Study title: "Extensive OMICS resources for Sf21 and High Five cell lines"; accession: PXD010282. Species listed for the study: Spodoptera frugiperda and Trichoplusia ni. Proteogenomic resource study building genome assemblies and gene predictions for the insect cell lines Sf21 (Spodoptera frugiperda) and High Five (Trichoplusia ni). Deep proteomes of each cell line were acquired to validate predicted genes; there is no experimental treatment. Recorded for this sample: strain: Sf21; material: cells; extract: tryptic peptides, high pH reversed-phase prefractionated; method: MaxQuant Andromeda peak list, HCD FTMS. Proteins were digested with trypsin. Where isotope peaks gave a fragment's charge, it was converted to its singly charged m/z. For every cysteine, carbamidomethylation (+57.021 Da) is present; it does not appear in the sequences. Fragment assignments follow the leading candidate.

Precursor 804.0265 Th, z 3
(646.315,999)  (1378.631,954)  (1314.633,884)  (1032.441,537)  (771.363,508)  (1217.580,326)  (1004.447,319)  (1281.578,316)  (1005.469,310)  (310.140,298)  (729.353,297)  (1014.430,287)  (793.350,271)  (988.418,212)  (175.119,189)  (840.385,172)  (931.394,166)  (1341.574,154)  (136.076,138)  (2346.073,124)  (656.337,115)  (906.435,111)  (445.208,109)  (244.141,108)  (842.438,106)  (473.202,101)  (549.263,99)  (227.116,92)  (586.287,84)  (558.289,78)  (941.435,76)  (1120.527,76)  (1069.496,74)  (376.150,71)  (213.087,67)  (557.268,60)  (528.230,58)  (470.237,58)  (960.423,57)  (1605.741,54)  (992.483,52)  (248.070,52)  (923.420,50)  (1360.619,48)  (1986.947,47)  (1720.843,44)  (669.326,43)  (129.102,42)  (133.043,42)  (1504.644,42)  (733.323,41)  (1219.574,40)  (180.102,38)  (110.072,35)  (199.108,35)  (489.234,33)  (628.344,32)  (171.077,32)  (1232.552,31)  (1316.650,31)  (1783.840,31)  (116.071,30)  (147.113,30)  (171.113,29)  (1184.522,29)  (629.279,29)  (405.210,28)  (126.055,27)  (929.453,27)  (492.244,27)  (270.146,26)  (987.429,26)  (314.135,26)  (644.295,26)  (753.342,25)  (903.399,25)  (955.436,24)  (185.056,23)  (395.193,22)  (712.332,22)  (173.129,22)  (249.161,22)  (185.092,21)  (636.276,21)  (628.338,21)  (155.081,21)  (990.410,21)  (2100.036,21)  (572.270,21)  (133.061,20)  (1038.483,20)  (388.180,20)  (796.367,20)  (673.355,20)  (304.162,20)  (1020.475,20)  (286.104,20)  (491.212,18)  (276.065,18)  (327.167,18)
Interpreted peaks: y1 +R at 175.12; y2 +E at 304.16; y3 +T at 405.21; y4 +S at 492.24; y5 +G at 549.26; y6 +P at 646.32; y7 +M(ox) at 793.35; y8 +I at 906.44; y9 +Y at 1069.50; y10 +D at 1184.52; y11 +P at 1281.58; y12 +P at 1378.63; b2 +SR at 244.14; b4 +PE at 470.24; b5 +S at 557.27; b6 +V at 656.34; b7 +D at 771.36; b8 +C at 931.39; b9 +T at 1032.44; b12 +PPD at 1341.57; b13 +Y at 1504.64; y3-17 at 388.18; y7-64 at 729.35; y8-64 at 842.44; y8-17^2+ at 445.21; y10-64 at 1120.53; y11-64 at 1217.58; y12-64 at 1314.63; y12-18 at 1360.62; b2-17 at 227.12; b9-18 at 1014.43; a6 at 628.34; a8 at 903.40; a9 at 1004.45; internal-PG at 155.08; internal-TP-28 at 171.11; internal-PD-28 at 185.09; internal-TP at 199.11; internal-PD at 213.09; internal-DC-28 at 248.07; internal-DC at 276.07; internal-PPD at 310.14; internal-PES at 314.14; internal-PDY at 376.15; internal-PPDY at 473.20; internal-PDYI at 489.23; internal-PESVD at 528.23; internal-PPDYI at 586.29; internal-PPDYIM(ox) at 733.32; imm. C(cam) at 133.04; imm. Y at 136.08
Peptide: SRPESVDCTPPDYIM(ox)PGSTER
Reliability: confident
Alternatives: none
Calculated monoisotopic mass: 2409.0577 Da; Precursor mass error: -0.0 ppm; Explained intensity: 79%; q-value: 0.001